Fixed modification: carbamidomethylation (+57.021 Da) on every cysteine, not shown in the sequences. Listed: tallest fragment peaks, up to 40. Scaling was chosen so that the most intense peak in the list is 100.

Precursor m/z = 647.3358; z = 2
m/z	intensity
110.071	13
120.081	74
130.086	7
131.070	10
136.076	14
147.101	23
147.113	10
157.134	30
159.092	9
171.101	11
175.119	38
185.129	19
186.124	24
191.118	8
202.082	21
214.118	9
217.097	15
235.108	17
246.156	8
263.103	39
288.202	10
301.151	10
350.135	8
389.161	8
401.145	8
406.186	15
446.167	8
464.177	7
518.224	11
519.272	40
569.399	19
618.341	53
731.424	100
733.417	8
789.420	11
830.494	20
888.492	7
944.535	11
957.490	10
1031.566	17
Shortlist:
1) FDSNVLVLCAR | 0.99
Modifications: only the fixed ones
Chemical formula: C56H92N16O17S
Explained intensity: 68%
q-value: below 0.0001
From protein: Uncharacterized protein (CHLRE_06g308000v5, A0A2K3DRH4)
Protein's organism: Chlamydomonas reinhardtii
Neutral mass: 1292.657 Da
Peak assignments: 120.081 is imm F, 175.119 is y1, 186.124 is internal NV-CO, 202.082 is internal SN, 214.118 is internal NV, 235.108 is a2, 246.156 is y2, 263.103 is b2, 301.151 is internal SNV, 350.135 is b3, 389.161 is y3-NH3, 406.186 is y3, 446.167 is b4-H2O, 464.177 is b4, 519.272 is y4, 618.341 is y5, 731.424 is y6, 830.494 is y7, 888.492 is b8, 944.535 is y8, 1031.566 is y9

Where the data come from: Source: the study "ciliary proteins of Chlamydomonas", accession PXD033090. Source organism: Chlamydomonas reinhardtii. The sample: strain: 21gr (CC-1690, mt+); genotype: wild type; material: cilia. Digestion was done with trypsin. The measurements used Q Exactive HF as the mass spectrometer and HCD for fragmentation.